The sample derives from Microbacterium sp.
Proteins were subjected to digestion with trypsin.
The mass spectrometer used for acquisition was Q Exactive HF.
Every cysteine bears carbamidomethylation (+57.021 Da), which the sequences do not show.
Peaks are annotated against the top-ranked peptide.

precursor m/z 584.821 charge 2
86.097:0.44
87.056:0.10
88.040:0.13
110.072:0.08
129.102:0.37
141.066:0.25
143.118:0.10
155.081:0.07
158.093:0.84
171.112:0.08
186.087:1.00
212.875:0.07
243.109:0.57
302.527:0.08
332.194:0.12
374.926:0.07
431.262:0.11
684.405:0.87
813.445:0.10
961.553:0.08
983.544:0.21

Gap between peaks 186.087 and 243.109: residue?
The spacing of 57.022 matches glycine (G), whose residue mass is 57.021.

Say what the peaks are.
332.194 [y3 +ANK] | 431.262 [y4 +V] | 684.405 [y7 +PGV] | 813.445 [y8 +E] | 983.544 [y10 +GL] | 186.087 [b2 +NA] | 243.109 [b3 +G] | 129.102 [y1-H2O] | 87.056 [a1] | 158.093 [a2] | 143.118 [int GL-CO] | 155.081 [int PG] | 171.112 [int GL] | 86.097 [immonium L/I]

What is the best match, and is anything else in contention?
NAGLEPGVVANK
ID confidence: 99%
Could also be: none found